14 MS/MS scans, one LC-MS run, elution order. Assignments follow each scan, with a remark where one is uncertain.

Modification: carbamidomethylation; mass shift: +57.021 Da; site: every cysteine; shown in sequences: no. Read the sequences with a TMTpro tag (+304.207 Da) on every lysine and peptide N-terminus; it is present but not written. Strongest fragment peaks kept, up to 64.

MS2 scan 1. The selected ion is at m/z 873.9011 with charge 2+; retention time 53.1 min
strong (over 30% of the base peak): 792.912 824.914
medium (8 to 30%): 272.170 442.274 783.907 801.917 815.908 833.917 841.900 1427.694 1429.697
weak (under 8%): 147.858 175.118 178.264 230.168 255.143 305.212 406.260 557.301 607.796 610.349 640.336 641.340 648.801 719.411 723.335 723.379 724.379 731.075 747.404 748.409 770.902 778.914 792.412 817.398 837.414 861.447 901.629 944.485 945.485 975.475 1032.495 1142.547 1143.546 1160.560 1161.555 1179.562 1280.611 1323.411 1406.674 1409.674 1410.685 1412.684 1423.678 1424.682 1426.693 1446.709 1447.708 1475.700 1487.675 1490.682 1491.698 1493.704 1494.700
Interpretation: TFGHNT[Phospho]M[Oxidation]DAVPR at M+1 0.99
Formula: C65[13C]7H114N19[15N]2O25PS; Observed mass: 1745.788 Da (M+1 peak)
Assigned peaks: y1 = 175.12, y2-NH3 = 255.14, y2 = 272.17, tag ion = 305.21, b1 = 406.26, y4 = 442.27, y5 = 557.30, b3 = 610.35, y6-CH4SO = 640.34, y6-CH4SO isotope = 641.34, a4 = 719.41, b4 = 747.40, b4 isotope = 748.41, b5 = 861.45, b6-H3PO4 = 944.49, b6-H3PO4 isotope = 945.49

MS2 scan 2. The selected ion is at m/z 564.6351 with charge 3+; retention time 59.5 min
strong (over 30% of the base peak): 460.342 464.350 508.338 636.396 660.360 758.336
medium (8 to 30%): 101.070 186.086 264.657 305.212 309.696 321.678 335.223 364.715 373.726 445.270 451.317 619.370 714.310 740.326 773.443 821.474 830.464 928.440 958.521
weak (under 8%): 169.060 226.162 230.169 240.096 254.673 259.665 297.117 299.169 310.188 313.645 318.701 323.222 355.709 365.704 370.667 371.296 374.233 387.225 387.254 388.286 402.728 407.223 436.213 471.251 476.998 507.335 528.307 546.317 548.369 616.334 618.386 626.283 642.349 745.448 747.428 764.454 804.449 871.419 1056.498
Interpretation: S[Phospho]ATNLGQQGK 0.98
Formula: C56[13C]14H121N16[15N]4O25P; Observed mass: 1690.883 Da
Assigned peaks: immonium Q = 101.07, int. GQ = 186.09, y1^2+ = 226.16, y2^2+ = 254.67, int. LGQ = 299.17, tag ion = 305.21, y3-NH3^2+ = 310.19, y3^2+ = 318.70, y5-NH3^2+ = 402.73, b2-H3PO4 = 445.27, y1 = 451.32, y2 = 508.34, b3-H3PO4 = 546.32, y3-H2O = 618.39, y3-NH3 = 619.37, b3-H2O = 626.28, y3 = 636.40, b4-H3PO4 = 660.36, b4-H2O = 740.33, y4-NH3 = 747.43, b4 = 758.34, y4 = 764.45, b5-H3PO4 = 773.44, y5-NH3 = 804.45, y5 = 821.47, b6-H3PO4 = 830.46, b5 = 871.42, b6 = 928.44, b7-H3PO4 = 958.52, b7 = 1056.50

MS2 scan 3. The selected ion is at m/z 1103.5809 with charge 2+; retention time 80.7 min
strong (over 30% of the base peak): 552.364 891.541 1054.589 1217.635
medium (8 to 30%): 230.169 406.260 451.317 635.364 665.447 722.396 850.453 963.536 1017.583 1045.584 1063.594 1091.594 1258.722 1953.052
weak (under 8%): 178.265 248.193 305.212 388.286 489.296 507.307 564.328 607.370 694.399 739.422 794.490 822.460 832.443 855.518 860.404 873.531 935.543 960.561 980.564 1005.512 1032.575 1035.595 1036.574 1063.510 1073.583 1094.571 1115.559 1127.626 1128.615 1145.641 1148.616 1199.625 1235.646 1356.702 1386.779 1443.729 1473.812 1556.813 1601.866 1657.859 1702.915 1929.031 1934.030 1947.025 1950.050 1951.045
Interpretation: TTGASQLQGS[Phospho]PEITK 0.99
Formula: C79[13C]14H159N20[15N]4O34P; Observed mass: 2205.147 Da
Assigned peaks: tag ion = 305.21, b1 = 406.26, y1 = 451.32, b2-H2O = 489.30, b2 = 507.31, y2 = 552.36, b3 = 564.33, a4 = 607.37, b4 = 635.36, y3 = 665.45, a5 = 694.40, b5 = 722.40, y4 = 794.49, a6 = 822.46, b6-H2O = 832.44, b6 = 850.45, y5-H2O = 873.53, y5 = 891.54, a7 = 935.54, y6-H3PO4 = 960.56, b7 = 963.54, y7-H3PO4 = 1017.58, prec-H3PO4^2+ = 1054.59, a8 = 1063.59, b8-H2O = 1073.58, b8 = 1091.59, prec-H2O^2+ = 1094.57, y7 = 1115.56, y8-H3PO4 = 1145.64, b9 = 1148.62, b10-H3PO4 = 1217.64, y9-H3PO4 = 1258.72, y9 = 1356.70, y10-H3PO4 = 1386.78, b12-H3PO4 = 1443.73, y11-H3PO4 = 1473.81, b13-H3PO4 = 1556.81, y13-H3PO4 = 1601.87, b14-H3PO4 = 1657.86, y14-H3PO4 = 1702.92

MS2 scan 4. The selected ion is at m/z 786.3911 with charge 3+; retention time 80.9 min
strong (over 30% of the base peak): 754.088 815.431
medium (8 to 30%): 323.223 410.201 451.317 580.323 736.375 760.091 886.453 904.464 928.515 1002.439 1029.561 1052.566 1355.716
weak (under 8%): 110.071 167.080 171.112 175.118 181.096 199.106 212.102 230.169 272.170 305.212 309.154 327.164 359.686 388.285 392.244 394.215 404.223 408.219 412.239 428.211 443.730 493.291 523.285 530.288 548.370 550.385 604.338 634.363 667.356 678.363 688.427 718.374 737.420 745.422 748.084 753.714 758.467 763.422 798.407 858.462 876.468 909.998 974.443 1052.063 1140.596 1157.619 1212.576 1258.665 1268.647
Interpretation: STSSS[Phospho]PAPTQTLPNSITQR 0.95
Formula: C89[13C]7H163N26[15N]2O38P; Observed mass: 2356.151 Da
Assigned peaks: int. PT-CO = 171.11, y1 = 175.12, int. PT-H2O = 181.10, int. PT = 199.11, int. PN = 212.10, tag ion = 305.21, int. PTQ-H2O = 309.15, int. PTQ = 327.16, b1 = 392.24, y3 = 404.22, y7^2+ = 408.22, int. PTQT = 428.21, b2 = 493.29, b3 = 580.32, y5 = 604.34, b4 = 667.36, y12^2+ = 678.36, y6 = 718.37, b5-H3PO4 = 736.38, y7-NH3 = 798.41, y7 = 815.43, b7-H3PO4 = 904.46, y8 = 928.52, a7 = 974.44, b7 = 1002.44, y9 = 1029.56, y10-NH3 = 1140.60, y10 = 1157.62, y11 = 1258.67, y12 = 1355.72

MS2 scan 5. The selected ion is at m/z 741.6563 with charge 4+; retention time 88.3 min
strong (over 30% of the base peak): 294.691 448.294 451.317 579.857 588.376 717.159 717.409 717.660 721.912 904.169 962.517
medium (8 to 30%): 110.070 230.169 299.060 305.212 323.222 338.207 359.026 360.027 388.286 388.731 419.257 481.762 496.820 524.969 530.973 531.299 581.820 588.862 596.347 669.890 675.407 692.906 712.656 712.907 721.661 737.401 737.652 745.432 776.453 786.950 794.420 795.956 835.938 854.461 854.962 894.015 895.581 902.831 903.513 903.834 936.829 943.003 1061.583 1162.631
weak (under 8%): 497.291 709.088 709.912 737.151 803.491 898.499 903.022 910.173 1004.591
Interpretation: GTKPPS[Phospho]PYATITVGETSHK 0.98
Formula: C111[13C]21H215N26[15N]6O41P; Observed mass: 2962.596 Da
Assigned peaks: immonium H = 110.07, y2^2+ = 294.69, tag ion = 305.21, y3^2+ = 338.21, y4^2+ = 388.73, b3^2+ = 448.29, y1 = 451.32, y6^2+ = 481.76, b4^2+ = 496.82, y7^2+ = 531.30, b6-H3PO4^2+ = 579.86, y8^2+ = 581.82, y2 = 588.38, y3 = 675.41, b8-H3PO4^2+ = 709.91, prec-H3PO4^4+ = 717.16, prec-H3PO4^4+ isotope = 717.41, prec-H3PO4^4+ 2nd isotope = 717.66, prec-H2O^4+ = 737.15, prec-NH3^4+ = 737.40, prec-NH3^4+ isotope = 737.65, b9-H3PO4^2+ = 745.43, y4 = 776.45, b9^2+ = 794.42, b10-H3PO4^2+ = 795.96, b10-H2O^2+ = 835.94, y13^2+ = 854.46, y13^2+ isotope = 854.96, b3 = 895.58, b12-H3PO4^2+ = 903.02, b12-H2O^2+ = 943.00, y6 = 962.52, y7 = 1061.58, y8 = 1162.63

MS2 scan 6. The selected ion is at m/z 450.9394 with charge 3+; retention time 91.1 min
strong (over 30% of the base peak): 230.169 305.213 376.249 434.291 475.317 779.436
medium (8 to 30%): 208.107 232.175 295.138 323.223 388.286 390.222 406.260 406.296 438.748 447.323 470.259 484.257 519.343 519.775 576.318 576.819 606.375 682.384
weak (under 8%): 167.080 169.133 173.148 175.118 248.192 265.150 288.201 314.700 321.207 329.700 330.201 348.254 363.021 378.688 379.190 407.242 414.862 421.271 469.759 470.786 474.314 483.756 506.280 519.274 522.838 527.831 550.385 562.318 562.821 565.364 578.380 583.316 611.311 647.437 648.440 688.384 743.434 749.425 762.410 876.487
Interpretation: AVPPVS[Dehydrated]PELR 0.85
Formula: C56[13C]7H104N14[15N]2O16; Observed mass: 1349.796 Da
Assigned peaks: y1 = 175.12, y2 = 288.20, tag ion = 305.21, a1 = 348.25, b1 = 376.25, y7^2+ = 390.22, y8^2+ = 438.75, a2 = 447.32, b2 = 475.32, y5 = 583.32, y6 = 682.38, y7-NH3 = 762.41, y7 = 779.44, y8 = 876.49

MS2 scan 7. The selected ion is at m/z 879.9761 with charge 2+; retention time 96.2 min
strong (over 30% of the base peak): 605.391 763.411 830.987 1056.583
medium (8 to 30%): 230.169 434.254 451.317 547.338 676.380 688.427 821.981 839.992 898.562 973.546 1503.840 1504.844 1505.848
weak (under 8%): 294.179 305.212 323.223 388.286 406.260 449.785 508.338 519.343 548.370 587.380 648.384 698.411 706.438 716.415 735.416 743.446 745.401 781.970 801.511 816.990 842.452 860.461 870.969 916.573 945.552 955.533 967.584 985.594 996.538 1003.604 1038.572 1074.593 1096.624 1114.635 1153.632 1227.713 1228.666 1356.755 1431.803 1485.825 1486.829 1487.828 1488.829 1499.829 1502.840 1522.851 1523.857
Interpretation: ELESPLT[Phospho]PGK 0.99
Formula: C63[13C]14H130N13[15N]4O26P; Observed mass: 1757.938 Da
Assigned peaks: tag ion = 305.21, a1 = 406.26, b1 = 434.25, y6-H3PO4^2+ = 449.79, y1 = 451.32, y2 = 508.34, a2 = 519.34, b2 = 547.34, y3-H2O = 587.38, y3 = 605.39, a3 = 648.38, b3 = 676.38, y4-H3PO4 = 688.43, a4 = 735.42, b4-H2O = 745.40, b4 = 763.41, y5-H3PO4 = 801.51, prec-H3PO4^2+ = 830.99, b5-H2O = 842.45, b5 = 860.46, prec-H2O^2+ = 870.97, y6-H3PO4 = 898.56, a6 = 945.55, b6-H2O = 955.53, b6 = 973.55, y7-H3PO4 = 985.59, y6 = 996.54, b7-H3PO4 = 1056.58, y8-H3PO4 = 1114.64, b8-H3PO4 = 1153.63, y9-H3PO4 = 1227.71

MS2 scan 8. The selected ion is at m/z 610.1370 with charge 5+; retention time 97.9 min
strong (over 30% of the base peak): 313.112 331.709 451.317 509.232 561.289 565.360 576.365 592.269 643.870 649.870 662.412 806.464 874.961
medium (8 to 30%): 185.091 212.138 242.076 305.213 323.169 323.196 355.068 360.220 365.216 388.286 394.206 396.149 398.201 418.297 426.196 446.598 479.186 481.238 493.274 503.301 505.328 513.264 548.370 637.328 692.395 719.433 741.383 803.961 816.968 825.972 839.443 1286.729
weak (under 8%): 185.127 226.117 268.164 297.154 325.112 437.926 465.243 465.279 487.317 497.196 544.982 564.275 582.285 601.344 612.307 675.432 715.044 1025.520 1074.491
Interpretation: LSAVSSRPTT[Phospho]PPVAPPQAVSGPNK 0.55 or LSAVSSRPT[Phospho]TPPVAPPQAVSGPNK 0.15 or LSAVS[Phospho]SRPTTPPVAPPQAVSGPNK 0.15 or LSAVSS[Phospho]RPTTPPVAPPQAVSGPNK 0.10
Observed mass: 3045.649 Da
Assigned peaks under the best match: int. PQ = 226.12, int. PVA = 268.16, int. PQA = 297.15, tag ion = 305.21, int. PPQ = 323.17, y3-NH3^2+ = 323.20, y3^2+ = 331.71, y4^2+ = 360.22, int. PPVA = 365.22, int. APPQ = 394.21, b1 = 418.30, y1 = 451.32, b2-H2O = 487.32, int. PPQAV = 493.27, b7^2+ = 503.30, b2 = 505.33, a3 = 548.37, y2 = 565.36, b3 = 576.37, y9^2+ = 601.34, b10-H3PO4^2+ = 643.87, y10^2+ = 649.87, y3 = 662.41, b4 = 675.43, b11-H3PO4^2+ = 692.40, y4 = 719.43, b11^2+ = 741.38, y5 = 806.46, b14-H3PO4^2+ = 825.97, b13^2+ = 839.44, b14^2+ = 874.96, b10-H3PO4 = 1286.73

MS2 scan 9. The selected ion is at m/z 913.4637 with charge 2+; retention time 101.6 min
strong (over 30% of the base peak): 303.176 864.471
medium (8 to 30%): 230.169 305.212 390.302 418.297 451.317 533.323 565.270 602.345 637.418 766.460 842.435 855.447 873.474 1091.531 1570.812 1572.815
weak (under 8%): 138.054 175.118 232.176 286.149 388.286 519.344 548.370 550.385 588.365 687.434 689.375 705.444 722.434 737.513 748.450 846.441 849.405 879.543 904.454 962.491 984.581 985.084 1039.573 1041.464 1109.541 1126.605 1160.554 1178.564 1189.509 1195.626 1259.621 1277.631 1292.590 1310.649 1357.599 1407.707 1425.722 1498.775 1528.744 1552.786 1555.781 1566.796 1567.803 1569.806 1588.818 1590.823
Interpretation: LDS[Phospho]SCLESVK 0.98
Formula: C62[13C]14H131N14[15N]4O28PS; Observed mass: 1824.913 Da
Assigned peaks: tag ion = 305.21, a1 = 390.30, b1 = 418.30, y1 = 451.32, b2 = 533.32, y2 = 550.39, b3-H3PO4 = 602.35, y3 = 637.42, b4-H3PO4 = 689.38, y4-H2O = 748.45, y4 = 766.46, b5-H3PO4 = 849.41, prec-H3PO4^2+ = 864.47, y5 = 879.54, prec-H2O^2+ = 904.45, b6-H3PO4 = 962.49, y6 = 1039.57, b7-H3PO4 = 1091.53, y7 = 1126.61, b8-H3PO4 = 1178.56, b7 = 1189.51, y8-H3PO4 = 1195.63, b9-H3PO4 = 1277.63, y9-H3PO4 = 1310.65, b9-H2O = 1357.60

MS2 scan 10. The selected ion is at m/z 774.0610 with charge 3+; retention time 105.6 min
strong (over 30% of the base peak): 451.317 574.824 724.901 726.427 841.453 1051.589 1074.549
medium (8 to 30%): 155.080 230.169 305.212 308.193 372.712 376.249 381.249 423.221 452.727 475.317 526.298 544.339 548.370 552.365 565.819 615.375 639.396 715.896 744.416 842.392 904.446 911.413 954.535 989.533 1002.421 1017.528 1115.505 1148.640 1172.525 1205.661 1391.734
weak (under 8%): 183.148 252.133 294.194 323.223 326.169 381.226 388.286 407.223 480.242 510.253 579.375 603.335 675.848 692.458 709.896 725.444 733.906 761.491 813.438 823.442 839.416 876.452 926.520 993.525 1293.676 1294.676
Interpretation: AVS[Phospho]AECLGPPLDSSTK 0.99
Formula: C84[13C]14H165N20[15N]4O35PS; Observed mass: 2319.161 Da
Assigned peaks: int. GP = 155.08, int. GPP = 252.13, tag ion = 305.21, int. PPL = 308.19, int. PLD = 326.17, b1 = 376.25, int. PPLD = 423.22, y1 = 451.32, b2 = 475.32, int. PPLDS = 510.25, y7^2+ = 526.30, b3-H3PO4 = 544.34, y2 = 552.37, y8-H2O^2+ = 565.82, y8^2+ = 574.82, y9^2+ = 603.34, b4-H3PO4 = 615.38, y3 = 639.40, y4 = 726.43, b5-H3PO4 = 744.42, y5-H2O = 823.44, y5 = 841.45, b5 = 842.39, b6-H3PO4 = 904.45, y6 = 954.54, b6 = 1002.42, b7-H3PO4 = 1017.53, y7 = 1051.59, b8-H3PO4 = 1074.55, b7 = 1115.51, y8 = 1148.64, b8 = 1172.53, y9 = 1205.66

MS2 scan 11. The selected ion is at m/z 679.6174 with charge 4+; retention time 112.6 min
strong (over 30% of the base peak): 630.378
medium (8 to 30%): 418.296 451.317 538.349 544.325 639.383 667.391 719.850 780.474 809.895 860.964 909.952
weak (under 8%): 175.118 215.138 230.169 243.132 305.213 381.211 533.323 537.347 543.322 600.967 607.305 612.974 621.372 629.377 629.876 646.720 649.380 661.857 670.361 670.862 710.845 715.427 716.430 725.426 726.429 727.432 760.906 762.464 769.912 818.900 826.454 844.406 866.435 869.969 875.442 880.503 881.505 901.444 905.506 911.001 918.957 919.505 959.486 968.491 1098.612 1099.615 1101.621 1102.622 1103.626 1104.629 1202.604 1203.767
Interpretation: LPNNSSRPST[Phospho]PTISVLESK 0.30 or LPNNSS[Phospho]RPSTPTISVLESK 0.20 or LPNNS[Phospho]SRPSTPTISVLESK 0.20 or LPNNSSRPS[Phospho]TPTISVLESK 0.15
Observed mass: 2714.440 Da
Assigned peaks under the best match: int. TI = 215.14, int. LE = 243.13, tag ion = 305.21, b1 = 418.30, y1 = 451.32, y2 = 538.35, y9-H2O^2+ = 630.38, y9^2+ = 639.38, y3-H2O = 649.38, y3 = 667.39, b10-H3PO4^2+ = 670.86, b10-H2O^2+ = 710.85, b10^2+ = 719.85, b4-H2O = 725.43, y4-H2O = 762.46, b12-H3PO4^2+ = 769.91, y4 = 780.47, b12-H2O^2+ = 809.90, b12^2+ = 818.90, b13-H3PO4^2+ = 826.45, b13-H2O^2+ = 866.44, b14-H3PO4^2+ = 869.97, b13^2+ = 875.44, b14-H2O^2+ = 909.95, b14^2+ = 918.96, b15-H3PO4^2+ = 919.51, b15-H2O^2+ = 959.49, b15^2+ = 968.49

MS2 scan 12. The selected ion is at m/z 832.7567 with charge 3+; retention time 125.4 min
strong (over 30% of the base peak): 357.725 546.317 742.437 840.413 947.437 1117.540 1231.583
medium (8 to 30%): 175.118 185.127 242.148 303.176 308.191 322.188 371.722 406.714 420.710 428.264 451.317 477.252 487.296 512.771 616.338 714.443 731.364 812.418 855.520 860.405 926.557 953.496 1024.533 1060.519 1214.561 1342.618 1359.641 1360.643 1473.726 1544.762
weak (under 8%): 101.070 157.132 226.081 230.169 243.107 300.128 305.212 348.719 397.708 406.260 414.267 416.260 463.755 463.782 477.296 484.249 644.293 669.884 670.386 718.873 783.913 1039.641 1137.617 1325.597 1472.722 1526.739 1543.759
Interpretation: TAS[Phospho]PVIALQNGLSEDEALQR 0.99
Formula: C97[13C]7H176N27[15N]2O39P; Observed mass: 2495.248 Da
Assigned peaks: immonium Q = 101.07, int. IA-CO = 157.13, y1 = 175.12, int. IA = 185.13, int. LQ = 242.15, int. QN = 243.11, int. QNG = 300.13, y2 = 303.18, tag ion = 305.21, b1 = 406.26, y3 = 416.26, b2 = 477.30, y4 = 487.30, b3-H3PO4 = 546.32, y5 = 616.34, b3 = 644.29, y6 = 731.36, b5-H3PO4 = 742.44, a5 = 812.42, b5 = 840.41, b6-H3PO4 = 855.52, y7 = 860.41, b7-H3PO4 = 926.56, y8 = 947.44, b6 = 953.50, b7 = 1024.53, b8-H3PO4 = 1039.64, y9 = 1060.52, y10 = 1117.54, b8 = 1137.62, y11-NH3 = 1214.56, y11 = 1231.58, y12-NH3 = 1342.62, y12 = 1359.64, y12 isotope = 1360.64, y13 = 1472.72, y14-NH3 = 1526.74, y14 = 1543.76, y14 isotope = 1544.76

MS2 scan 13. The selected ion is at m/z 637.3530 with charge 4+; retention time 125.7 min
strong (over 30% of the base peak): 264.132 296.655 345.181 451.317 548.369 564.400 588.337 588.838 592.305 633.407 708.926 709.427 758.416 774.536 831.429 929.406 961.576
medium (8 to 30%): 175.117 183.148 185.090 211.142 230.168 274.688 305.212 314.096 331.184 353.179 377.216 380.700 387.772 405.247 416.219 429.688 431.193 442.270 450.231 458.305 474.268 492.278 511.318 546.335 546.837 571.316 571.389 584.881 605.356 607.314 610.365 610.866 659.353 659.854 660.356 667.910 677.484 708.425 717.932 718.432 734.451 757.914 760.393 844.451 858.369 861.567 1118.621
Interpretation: M[Oxidation]AS[Phospho]PAAPSPAPPPISPIIK 0.95
Formula: C101[13C]14H191N22[15N]4O33PS; Observed mass: 2545.383 Da
Assigned peaks: tag ion = 305.21, int. APSP = 353.18, y4^2+ = 387.77, int. PPPI = 405.25, int. PSPAP = 450.23, y1 = 451.32, int. PPPIS = 492.28, y2 = 564.40, y8^2+ = 584.88, b3-H3PO4 = 592.31, y9^2+ = 633.41, y3 = 677.48, b5-H3PO4 = 760.39, y4 = 774.54, b6-H3PO4 = 831.43, b5 = 858.37, y5 = 861.57, b6 = 929.41

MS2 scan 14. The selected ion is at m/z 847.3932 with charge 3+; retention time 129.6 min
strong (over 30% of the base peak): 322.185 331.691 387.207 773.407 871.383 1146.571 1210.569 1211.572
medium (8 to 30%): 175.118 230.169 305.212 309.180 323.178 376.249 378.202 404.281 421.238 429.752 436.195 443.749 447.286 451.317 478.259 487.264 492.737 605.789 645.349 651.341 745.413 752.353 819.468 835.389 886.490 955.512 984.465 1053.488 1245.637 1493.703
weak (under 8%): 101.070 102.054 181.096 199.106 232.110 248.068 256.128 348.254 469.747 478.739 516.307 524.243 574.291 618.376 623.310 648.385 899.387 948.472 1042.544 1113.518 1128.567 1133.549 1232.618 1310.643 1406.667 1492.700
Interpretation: AAS[Phospho]EQISCVPTLM[Oxidation]EVSDFR 0.98
Formula: C98[13C]7H172N25[15N]2O39PS2; Observed mass: 2539.158 Da
Assigned peaks: immonium Q = 101.07, immonium E = 102.05, y1 = 175.12, int. PT-H2O = 181.10, int. PT = 199.11, int. SC = 248.07, tag ion = 305.21, y2 = 322.19, a1 = 348.25, b1 = 376.25, b2 = 447.29, b3-H3PO4 = 516.31, y4 = 524.24, y10^2+ = 605.79, y5 = 623.31, b4-H3PO4 = 645.35, y6 = 752.35, b5-H3PO4 = 773.41, y14^2+ = 835.39, b5 = 871.38, b6-H3PO4 = 886.49, y7 = 899.39, y8-CH4SO = 948.47, b6 = 984.47, b7-H2O = 1053.49, y9 = 1113.52, b8-H3PO4 = 1133.55, y10-CH4SO = 1146.57, y10 = 1210.57, y10 isotope = 1211.57, b9-H3PO4 = 1232.62, y11-CH4SO = 1245.64, y13-CH4SO = 1492.70, y13-CH4SO isotope = 1493.70

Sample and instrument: TMT-labelled peptides enriched for phosphopeptides (pS/pT/pY), fractionated, analysed by LC-MS with a 180 min gradient. Recorded for this sample: fraction: 6. The protease here was trypsin. Which fragmentation method? HCD.